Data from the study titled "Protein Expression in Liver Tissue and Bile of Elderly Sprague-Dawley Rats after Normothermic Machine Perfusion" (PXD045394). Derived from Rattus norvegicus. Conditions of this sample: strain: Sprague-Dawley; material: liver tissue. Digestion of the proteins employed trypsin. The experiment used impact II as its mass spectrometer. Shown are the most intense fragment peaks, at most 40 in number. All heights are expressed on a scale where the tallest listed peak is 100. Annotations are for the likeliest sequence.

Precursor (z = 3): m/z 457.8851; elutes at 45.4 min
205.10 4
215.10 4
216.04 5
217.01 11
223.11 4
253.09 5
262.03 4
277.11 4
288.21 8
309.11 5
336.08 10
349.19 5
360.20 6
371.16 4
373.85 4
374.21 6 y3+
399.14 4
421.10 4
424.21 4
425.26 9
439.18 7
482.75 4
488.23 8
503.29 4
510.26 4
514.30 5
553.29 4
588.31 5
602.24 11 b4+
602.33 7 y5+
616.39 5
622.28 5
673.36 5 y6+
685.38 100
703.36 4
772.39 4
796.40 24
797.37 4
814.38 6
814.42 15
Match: DHWYPADLQAR (0.70)
Observed mass: 1370.633 Da